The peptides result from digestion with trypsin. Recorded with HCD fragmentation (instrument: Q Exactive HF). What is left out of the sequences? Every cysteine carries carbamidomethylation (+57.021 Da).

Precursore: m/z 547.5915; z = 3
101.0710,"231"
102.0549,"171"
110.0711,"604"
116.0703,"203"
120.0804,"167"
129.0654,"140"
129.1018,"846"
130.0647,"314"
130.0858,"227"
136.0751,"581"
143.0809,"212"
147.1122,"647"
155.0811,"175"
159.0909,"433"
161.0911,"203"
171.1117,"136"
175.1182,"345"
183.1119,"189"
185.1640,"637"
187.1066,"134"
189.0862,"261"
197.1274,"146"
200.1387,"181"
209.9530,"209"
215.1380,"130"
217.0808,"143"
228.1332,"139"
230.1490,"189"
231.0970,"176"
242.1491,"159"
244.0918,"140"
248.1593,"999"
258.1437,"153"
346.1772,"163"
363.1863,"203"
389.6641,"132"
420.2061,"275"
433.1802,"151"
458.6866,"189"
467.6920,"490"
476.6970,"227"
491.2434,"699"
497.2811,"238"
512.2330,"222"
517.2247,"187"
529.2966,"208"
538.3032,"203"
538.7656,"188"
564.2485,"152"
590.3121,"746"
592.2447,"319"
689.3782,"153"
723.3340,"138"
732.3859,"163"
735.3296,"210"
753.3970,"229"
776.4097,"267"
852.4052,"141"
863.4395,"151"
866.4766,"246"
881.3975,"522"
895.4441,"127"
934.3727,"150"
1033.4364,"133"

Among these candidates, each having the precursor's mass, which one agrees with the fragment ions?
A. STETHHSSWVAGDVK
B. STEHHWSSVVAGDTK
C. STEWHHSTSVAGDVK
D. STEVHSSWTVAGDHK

STEHHWSSVVAGDTK, labeled B. How many b and y ions does each candidate match? 2 for A, 14 for B, 6 for C and 2 for D.

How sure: confident, 99%
Interpreted peaks: 147.1122 -> y1 | 248.1593 -> y2 | 363.1863 -> y3 | 420.2061 -> y4 | 491.2434 -> y5 | 590.3121 -> y6 | 689.3782 -> y7 | 776.4097 -> y8 | 863.4395 -> y9 | 189.0862 -> b2 | 592.2447 -> b5 | 389.6641 -> b6^2 | 433.1802 -> b7^2 | 476.6970 -> b8^2 | 129.1018 -> y1-H2O | 130.0858 -> y1-NH3 | 230.1490 -> y2-H2O | 116.0703 -> y2-NH3^2 | 934.3727 -> b8-H2O | 467.6920 -> b8-H2O^2 | 1033.4364 -> b9-H2O | 517.2247 -> b9-H2O^2 | 161.0911 -> a2 | 564.2485 -> a5 | 101.0710 -> internal-AG-CO | 129.0654 -> internal-AG | 171.1117 -> internal-VA | 187.1066 -> internal-SV | 217.0808 -> internal-DT | 228.1332 -> internal-VAG | 231.0970 -> internal-TE | 244.0918 -> internal-AGD | 102.0549 -> imm E | 110.0711 -> imm H | 159.0909 -> imm W